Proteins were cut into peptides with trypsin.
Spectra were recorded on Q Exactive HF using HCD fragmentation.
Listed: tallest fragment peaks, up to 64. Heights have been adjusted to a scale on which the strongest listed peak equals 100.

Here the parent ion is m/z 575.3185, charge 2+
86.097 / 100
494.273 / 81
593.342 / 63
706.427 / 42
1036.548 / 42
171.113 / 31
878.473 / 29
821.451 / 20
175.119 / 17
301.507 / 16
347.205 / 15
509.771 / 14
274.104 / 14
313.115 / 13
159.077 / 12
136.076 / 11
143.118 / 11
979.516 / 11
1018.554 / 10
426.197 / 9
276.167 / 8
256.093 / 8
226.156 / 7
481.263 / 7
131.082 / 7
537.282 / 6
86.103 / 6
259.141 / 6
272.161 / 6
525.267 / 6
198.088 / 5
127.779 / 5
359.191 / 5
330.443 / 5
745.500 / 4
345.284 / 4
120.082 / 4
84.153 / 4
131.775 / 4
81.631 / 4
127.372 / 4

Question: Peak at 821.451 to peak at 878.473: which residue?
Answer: The step is 57.022; glycine (G) has residue mass 57.021 and matches it.

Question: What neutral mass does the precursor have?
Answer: Subtract 1.00728 from the m/z and multiply the result by 2: 1148.622 Da.

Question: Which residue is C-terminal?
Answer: It is arginine (R).

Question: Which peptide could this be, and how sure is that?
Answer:
  IGTGDLVFATR, probability 99%

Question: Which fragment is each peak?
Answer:
86.10,immonium L/I
120.08,immonium F
131.08,internal GT-CO
143.12,a2
159.08,internal GT
171.11,b2
175.12,y1
256.09,internal TGD-H2O
259.14,y2-NH3
272.16,b3
274.10,internal TGD
276.17,y2
347.21,y3
426.20,b5-H2O
481.26,y9-H2O(2+)
494.27,y4
509.77,y10-H2O(2+)
593.34,y5
706.43,y6
821.45,y7
878.47,y8
979.52,y9
1036.55,y10

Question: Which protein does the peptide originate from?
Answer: PhzF family phenazine biosynthesis protein (OGH68_30175, A0ABY6IEA9), residues 96 to 106.

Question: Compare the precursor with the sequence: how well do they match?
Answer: Calculated m/z 575.3168 implies an error of +3.0 ppm.